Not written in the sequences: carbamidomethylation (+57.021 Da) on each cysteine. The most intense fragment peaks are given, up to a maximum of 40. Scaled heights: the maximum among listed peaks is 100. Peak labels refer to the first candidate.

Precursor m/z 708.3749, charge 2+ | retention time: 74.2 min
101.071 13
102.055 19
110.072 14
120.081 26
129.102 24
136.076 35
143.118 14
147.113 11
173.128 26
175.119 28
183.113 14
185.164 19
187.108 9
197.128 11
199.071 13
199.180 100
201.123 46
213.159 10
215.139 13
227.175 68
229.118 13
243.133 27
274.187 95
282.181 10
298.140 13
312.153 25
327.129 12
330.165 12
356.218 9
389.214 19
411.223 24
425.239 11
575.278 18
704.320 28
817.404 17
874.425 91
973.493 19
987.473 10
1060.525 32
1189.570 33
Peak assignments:
ion	m/z
y1	175.119
y2	274.187
y3	389.214
y5	575.278
y6	704.320
y7	817.404
y8	874.425
y9	973.493
y10	1060.525
y11	1189.570
b2	227.175
b3	356.218
b4-H2O	425.239
a2	199.180
int SV	187.108
int LE-CO	215.139
int LE	243.133
int LES-H2O	312.153
int LES	330.165
imm(E)	102.055
Candidates:
1. ILESVGIEADDVR: 0.99
Molecular formula: C60H102N16O23
Calculated mass: 1414.7304 Da
Share of listed intensity explained: 65%
Bond coverage: 10 of 12
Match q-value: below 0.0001
From protein: Large ribosomal subunit protein P2 (rplp2b, A7E2K4)
Precursor neutral mass: 1414.735 Da
Stretches of unproven order: A9-D10

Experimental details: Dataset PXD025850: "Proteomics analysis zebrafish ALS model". The sample derives from Danio rerio. Sample details: material: whole larvae; time: 6 days post fertilization. Digestion: trypsin. Tandem mass spectra were obtained on Q Exactive.